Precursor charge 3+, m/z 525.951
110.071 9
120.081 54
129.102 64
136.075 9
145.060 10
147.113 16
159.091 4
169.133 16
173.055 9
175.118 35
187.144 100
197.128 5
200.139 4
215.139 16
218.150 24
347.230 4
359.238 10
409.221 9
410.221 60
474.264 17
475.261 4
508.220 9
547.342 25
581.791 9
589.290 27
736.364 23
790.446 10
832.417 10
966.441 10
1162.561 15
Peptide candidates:
  TLAKPVTEFDDALR (0.50)
  TIAKPVTEFDDALR (0.50)
The I/L forms fit the peaks equally well.
Identified fragments for the first candidate: 120.081: F immonium | 175.118: y_1 | 187.144: a_2 | 197.128: b_2-H2O | 200.139: int. AK | 215.139: b_2 | 359.238: y_3 | 474.264: y_4 | 581.791: y_10(2+) | 589.290: y_5 | 736.364: y_6 | 966.441: y_8 | 1162.561: y_10

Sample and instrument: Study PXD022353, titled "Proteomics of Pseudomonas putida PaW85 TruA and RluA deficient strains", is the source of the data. Source organism: Pseudomonas putida KT2440. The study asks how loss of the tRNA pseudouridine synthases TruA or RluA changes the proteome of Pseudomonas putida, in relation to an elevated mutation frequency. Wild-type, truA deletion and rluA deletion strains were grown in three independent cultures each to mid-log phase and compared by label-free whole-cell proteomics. Recorded for this sample: strain: PaW85 (KT2440 isogenic); material: whole cells; genotype: rluA deletion; medium: M9 glucose + casamino acids; time: mid-log phase. Protease used: trypsin. The mass spectrometer was LTQ Orbitrap XL.